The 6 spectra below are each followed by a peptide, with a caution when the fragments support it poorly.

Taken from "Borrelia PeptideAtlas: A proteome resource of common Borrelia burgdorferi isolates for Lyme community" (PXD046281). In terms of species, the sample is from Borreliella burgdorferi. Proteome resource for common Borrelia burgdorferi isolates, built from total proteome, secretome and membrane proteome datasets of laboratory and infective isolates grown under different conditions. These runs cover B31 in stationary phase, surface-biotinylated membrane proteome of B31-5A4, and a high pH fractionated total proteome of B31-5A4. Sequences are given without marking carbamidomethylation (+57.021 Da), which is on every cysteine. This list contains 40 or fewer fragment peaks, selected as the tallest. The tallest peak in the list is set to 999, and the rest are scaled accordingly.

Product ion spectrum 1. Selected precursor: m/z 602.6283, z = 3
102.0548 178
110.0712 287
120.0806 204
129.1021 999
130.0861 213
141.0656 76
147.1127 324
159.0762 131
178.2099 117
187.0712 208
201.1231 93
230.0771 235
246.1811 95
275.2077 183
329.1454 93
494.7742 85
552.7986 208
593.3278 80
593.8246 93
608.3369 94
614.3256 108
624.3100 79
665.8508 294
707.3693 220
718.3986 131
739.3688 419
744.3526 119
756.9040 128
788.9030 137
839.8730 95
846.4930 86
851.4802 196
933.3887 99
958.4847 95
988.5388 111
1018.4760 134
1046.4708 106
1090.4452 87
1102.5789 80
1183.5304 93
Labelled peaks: 102.0548 -> imm(E), 110.0712 -> imm(H), 120.0806 -> imm(F), 129.1021 -> y1-H2O, 130.0861 -> y1-NH3, 147.1127 -> y1, 275.2077 -> y2, 494.7742 -> y8 2+, 608.3369 -> y10 2+, 665.8508 -> y11 2+, 707.3693 -> y12-CH4SO 2+, 739.3688 -> y12 2+, 756.9040 -> y13-CH4SO 2+, 788.9030 -> y13 2+, 851.4802 -> y7, 988.5388 -> y8, 1102.5789 -> y9
Candidates:
1. [Acetyl]-GEVM[Oxidation]DLNHGQMFLKK via the M+1 peak (very strong)

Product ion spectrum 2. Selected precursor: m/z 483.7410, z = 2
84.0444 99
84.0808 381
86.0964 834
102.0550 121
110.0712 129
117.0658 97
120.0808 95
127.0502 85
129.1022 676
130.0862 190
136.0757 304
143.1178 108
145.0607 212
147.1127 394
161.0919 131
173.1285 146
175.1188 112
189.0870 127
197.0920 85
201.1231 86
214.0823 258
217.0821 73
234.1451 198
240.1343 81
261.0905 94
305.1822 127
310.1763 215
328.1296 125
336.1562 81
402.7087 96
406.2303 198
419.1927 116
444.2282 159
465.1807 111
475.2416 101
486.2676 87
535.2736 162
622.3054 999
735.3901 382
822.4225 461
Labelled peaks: 84.0444 -> imm(E-H2O), 84.0808 -> imm(K-NH3), 86.0964 -> imm(L/I), 102.0550 -> imm(E), 129.1022 -> y1-H2O, 130.0862 -> y1-NH3, 147.1127 -> y1, 173.1285 -> internal-SL-CO, 189.0870 -> internal-SE-CO, 201.1231 -> internal-SL, 217.0821 -> internal-SE, 234.1451 -> y2, 305.1822 -> y3, 402.7087 -> y8-H2O 2+, 406.2303 -> y4, 535.2736 -> y5, 622.3054 -> y6, 735.3901 -> y7, 822.4225 -> y8
Candidates:
1. [Acetyl]-TSLSETASK via the M+1 peak (strong)

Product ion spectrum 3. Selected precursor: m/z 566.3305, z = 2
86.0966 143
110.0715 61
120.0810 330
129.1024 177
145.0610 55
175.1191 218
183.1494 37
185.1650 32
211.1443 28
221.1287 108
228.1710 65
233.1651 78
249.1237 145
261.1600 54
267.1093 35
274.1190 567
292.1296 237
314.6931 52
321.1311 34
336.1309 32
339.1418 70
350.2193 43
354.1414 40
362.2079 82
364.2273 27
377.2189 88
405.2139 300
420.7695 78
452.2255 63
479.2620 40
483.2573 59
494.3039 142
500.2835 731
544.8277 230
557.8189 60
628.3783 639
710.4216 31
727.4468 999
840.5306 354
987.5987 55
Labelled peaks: 86.0966 -> imm(L/I), 120.0810 -> imm(F), 175.1191 -> y1, 183.1494 -> internal-PL-CO, 211.1443 -> internal-PL, 228.1710 -> internal-VK, 233.1651 -> internal-FI-CO, 261.1600 -> internal-FI, 314.6931 -> y5 2+, 364.2273 -> y6 2+, 420.7695 -> y7 2+, 483.2573 -> y4-NH3, 494.3039 -> y8 2+, 500.2835 -> y4, 628.3783 -> y5, 710.4216 -> b6-H2O, 727.4468 -> y6, 840.5306 -> y7, 987.5987 -> y8
Candidates:
1. [Acetyl]-TFIVKPLDR via the M+1 peak (strong)

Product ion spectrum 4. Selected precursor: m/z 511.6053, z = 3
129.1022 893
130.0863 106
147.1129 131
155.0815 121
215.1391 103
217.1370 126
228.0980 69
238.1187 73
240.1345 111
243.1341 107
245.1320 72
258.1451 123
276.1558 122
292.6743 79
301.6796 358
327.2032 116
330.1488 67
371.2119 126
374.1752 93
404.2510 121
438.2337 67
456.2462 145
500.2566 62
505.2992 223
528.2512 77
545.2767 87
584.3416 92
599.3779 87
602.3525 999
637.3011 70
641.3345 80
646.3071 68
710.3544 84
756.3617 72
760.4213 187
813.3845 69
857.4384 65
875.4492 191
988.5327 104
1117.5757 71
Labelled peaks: none made
Candidates: unidentified

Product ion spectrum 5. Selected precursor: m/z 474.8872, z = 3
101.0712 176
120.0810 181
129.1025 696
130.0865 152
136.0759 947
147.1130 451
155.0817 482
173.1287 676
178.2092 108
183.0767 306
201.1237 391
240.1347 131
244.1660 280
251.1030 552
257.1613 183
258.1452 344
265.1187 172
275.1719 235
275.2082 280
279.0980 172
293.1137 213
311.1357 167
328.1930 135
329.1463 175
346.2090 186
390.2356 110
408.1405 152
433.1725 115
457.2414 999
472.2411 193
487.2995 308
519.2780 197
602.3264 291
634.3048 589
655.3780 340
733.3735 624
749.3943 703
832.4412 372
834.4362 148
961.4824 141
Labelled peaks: 129.1025 -> y1-H2O, 130.0865 -> y1-NH3, 136.0759 -> imm(Y), 147.1130 -> y1, 155.0817 -> a2, 183.0767 -> b2, 275.2082 -> y2, 328.1930 -> internal-EVV, 390.2356 -> y3, 408.1405 -> internal-DYE, 472.2411 -> y8-H2O 2+, 519.2780 -> y4, 634.3048 -> y5, 733.3735 -> y6, 832.4412 -> y7, 961.4824 -> y8
Candidates:
1. [Glu->pyro-Glu]-EADYEVVDEDKK via the M+1 peak (very strong)

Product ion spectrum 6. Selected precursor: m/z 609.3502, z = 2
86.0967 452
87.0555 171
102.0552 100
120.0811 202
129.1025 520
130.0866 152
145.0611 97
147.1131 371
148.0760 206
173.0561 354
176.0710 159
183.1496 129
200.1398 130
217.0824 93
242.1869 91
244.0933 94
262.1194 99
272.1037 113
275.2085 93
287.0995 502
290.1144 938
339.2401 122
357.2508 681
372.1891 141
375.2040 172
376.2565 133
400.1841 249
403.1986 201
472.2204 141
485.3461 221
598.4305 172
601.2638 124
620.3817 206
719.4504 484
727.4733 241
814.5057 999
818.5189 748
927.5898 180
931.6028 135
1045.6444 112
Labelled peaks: 86.0967 -> imm(L/I), 102.0552 -> imm(E), 129.1025 -> y1-H2O, 130.0866 -> y1-NH3, 147.1131 -> y1, 275.2085 -> y2, 376.2565 -> y3, 620.3817 -> y5, 719.4504 -> y6, 818.5189 -> y7, 931.6028 -> y8
Candidates:
1. [Acetyl]-EN[Deamidated]IVVMLTKK (moderate)
2. [Acetyl]-ENIVVMLTKK via the M+1 peak (very weak)
The 1 Da shift has two readings: isotope or deamidation.